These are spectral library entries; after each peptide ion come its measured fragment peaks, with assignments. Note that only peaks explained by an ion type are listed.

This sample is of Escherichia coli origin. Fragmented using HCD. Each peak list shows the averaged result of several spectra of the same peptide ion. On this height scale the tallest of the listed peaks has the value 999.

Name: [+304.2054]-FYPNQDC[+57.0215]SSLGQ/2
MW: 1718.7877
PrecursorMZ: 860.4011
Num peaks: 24
101.072 131 immonium Q
130.050 601 y1-NH3+
133.044 153 immonium C(cam)
136.076 140 immonium Y
147.077 507 y1+
186.088 50 y2-H2O+
187.072 420 y2-NH3+
204.098 523 y2+
212.103 135 internal-PN
244.093 44 internal-QD
276.066 47 internal-DC[+57.0215]
305.210 219 whole tag
317.182 56 y3+
340.163 129 internal-PNQ
424.286 161 a1+
452.279 999 b1+
455.189 198 internal-PNQD
587.349 307 a2+
615.343 986 b2+
826.438 124 b4+
954.495 109 b5+
1069.525 159 b6+
1385.603 76 b9-H2O+
1386.615 79 b9-NH3+
Probability correct: 99%

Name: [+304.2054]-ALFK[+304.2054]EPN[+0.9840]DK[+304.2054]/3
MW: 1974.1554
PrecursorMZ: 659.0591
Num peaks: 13
305.213 569 whole tag
348.254 101 a1+
376.250 999 b1+
451.319 771 y1+
489.336 468 b2+
534.859 131 b4++
566.349 539 y2+
599.381 221 b5++
608.411 116 a3+
636.406 251 b3+
681.376 227 y3+
778.428 493 y4+
889.466 99 y5-H2O+
Probability correct: 99%

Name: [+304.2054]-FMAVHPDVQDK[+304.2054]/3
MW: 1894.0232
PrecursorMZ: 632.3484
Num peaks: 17
101.072 53 immonium Q
104.054 52 immonium M
110.072 999 immonium H
305.210 178 whole tag
312.156 63 internal-PDV
445.746 47 b5++
451.317 456 y1+
503.280 53 y6++
551.788 91 b7++
566.347 100 y2+
583.321 133 b2+
654.359 350 b3+
677.382 56 y3-NH3+
694.403 61 y3+
793.471 64 y4+
890.483 53 b5+
1005.552 108 y6+
Probability correct: 99%